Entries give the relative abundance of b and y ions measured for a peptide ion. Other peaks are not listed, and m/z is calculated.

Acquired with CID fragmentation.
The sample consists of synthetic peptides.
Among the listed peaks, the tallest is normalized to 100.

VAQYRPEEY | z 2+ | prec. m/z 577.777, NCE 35
171.113	6	b2
182.081	13	y1
299.171	21	b3
311.124	5	y2
422.719	1	b7²⁺
462.235	14	b4
487.241	67	b8²⁺
492.725	100	y7²⁺
528.243	14	y8²⁺
537.219	82	y4
618.336	85	b5
693.320	35	y5
715.389	2	b6
844.431	22	b7
856.384	75	y6
973.474	40	b8
984.442	37	y7
1055.479	9	y8

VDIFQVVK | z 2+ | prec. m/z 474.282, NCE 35
147.113	7	y1
215.103	38	b2
246.181	7	y2
328.187	16	b3
345.250	7	y3
367.234	21	y6²⁺
603.314	4	b5
620.377	70	y5
702.382	8	b6
733.461	100	y6
801.451	16	b7
848.488	20	y7

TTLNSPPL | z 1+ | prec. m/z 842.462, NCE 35
326.207	100	y3
413.239	13	y4
430.230	2	b4
517.262	4	b5
527.282	5	y5
614.314	7	b6
640.366	6	y6
711.367	2	b7